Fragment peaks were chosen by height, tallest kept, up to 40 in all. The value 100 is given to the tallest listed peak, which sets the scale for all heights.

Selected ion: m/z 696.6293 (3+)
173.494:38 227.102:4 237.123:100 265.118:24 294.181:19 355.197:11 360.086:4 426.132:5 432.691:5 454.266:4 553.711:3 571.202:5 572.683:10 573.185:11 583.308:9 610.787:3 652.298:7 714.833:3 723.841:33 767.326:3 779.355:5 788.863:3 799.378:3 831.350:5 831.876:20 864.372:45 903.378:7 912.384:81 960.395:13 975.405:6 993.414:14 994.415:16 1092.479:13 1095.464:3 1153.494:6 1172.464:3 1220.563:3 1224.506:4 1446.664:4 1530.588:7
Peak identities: 227.10 = internal EP, 237.12 = a2, 265.12 = b2, 294.18 = y2, 355.20 = internal PEK, 426.13 = b3, 432.69 = y7²⁺, 454.27 = internal PEKV, 571.20 = internal PDNED, 583.31 = internal PEKVE, 610.79 = y10²⁺, 652.30 = y5, 714.83 = y12-H2O²⁺, 723.84 = y12²⁺, 767.33 = y6, 779.36 = y13-H2O²⁺, 831.88 = y14²⁺, 864.37 = y7, 903.38 = y15-H2O²⁺, 912.38 = y15²⁺, 975.41 = y8-H2O, 993.41 = y8, 994.42 = y8 M+1, 1092.48 = y9, 1095.46 = b9, 1224.51 = b10, 1446.66 = y12
Call: TYC[+58.0055]SEPEKVEPDNEDFK
Reliability: 0.99
Competing matches: none
PTMs: carboxymethylation on C3
Calculated monoisotopic mass: 2086.8677 Da
Error: -0.8 ppm
Intensity explained: 80%
Backbone bonds with an ion: 10 of 16
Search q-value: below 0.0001
Precursor neutral mass: 2086.866 Da

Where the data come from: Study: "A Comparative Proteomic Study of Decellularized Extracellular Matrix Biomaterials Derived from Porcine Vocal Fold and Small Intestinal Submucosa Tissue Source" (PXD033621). The specimen is from Sus scrofa. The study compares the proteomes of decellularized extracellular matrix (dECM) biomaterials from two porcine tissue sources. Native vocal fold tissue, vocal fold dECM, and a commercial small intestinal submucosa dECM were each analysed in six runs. Sample conditions: material: vocal fold; treatment: native (not decellularized). Enzyme used for proteolysis: trypsin. The measurements were made on Orbitrap Fusion.